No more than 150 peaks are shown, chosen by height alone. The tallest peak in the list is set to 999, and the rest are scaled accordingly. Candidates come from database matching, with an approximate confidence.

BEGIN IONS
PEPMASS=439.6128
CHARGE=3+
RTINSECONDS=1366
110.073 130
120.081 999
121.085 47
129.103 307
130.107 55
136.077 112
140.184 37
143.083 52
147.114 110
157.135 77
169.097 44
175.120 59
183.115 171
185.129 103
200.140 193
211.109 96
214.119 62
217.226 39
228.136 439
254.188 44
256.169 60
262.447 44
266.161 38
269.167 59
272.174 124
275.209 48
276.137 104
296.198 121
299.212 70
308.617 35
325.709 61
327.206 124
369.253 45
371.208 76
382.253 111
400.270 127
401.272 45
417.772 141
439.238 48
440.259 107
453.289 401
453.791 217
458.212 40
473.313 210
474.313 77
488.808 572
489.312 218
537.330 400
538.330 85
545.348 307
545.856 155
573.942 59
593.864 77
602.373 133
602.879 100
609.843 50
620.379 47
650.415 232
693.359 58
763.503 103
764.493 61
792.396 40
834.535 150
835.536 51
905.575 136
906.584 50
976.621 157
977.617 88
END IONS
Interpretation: LNIAAALLHKPR
Conf.: 99%
Elemental formula: C60H105N19O14
Calculated mass: 1315.8088 Da
Precursor mass error: +5.9 ppm
Explained intensity: 62%
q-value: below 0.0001
Organism: Acididesulfobacillus acetoxydans
Observed mass: 1315.817 Da
Order not fixed by the main ion series: none
Peak assignments: 175.12 y1 +R, 272.17 y2 +P, 400.27 y3 +K, 537.33 y4 +H, 269.17 y4++, 650.42 y5 +L, 325.71 y5++, 763.50 y6 +L, 382.25 y6++, 834.54 y7 +A, 417.77 y7++, 905.58 y8 +A, 453.29 y8++, 976.62 y9 +A, 488.81 y9++, 545.35 y10++ +I, 602.37 y11++ +N, 228.14 b2 +LN, 593.86 y11-NH3++, 211.11 b2-NH3, 200.14 a2, 143.08 int AA, 157.14 int IA-CO, 185.13 int IA, 214.12 int AAA, 256.17 int IAA, 266.16 int HK, 327.21 int IAAA, 369.25 int AALL, 110.07 imm. H, 401.27 y3 iso1, 453.79 y8++ iso1, 489.31 y9++ iso1, 538.33 y4 iso1, 602.88 y11++ iso1, 835.54 y7 iso1, 906.58 y8 iso1, 977.62 y9 iso1

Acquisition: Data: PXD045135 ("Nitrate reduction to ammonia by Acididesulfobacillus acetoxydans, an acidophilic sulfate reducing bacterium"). The material is from Acididesulfobacillus acetoxydans. The sample: strain: DSM 29876; material: cells; medium: anoxic basal medium with glycerol and yeast extract; time: mid-exponential phase; treatment: sulfate as electron acceptor (20 mM sulfate). Digestion enzyme: trypsin. Mass spectrometer Orbitrap Exploris 480, fragmentation HCD.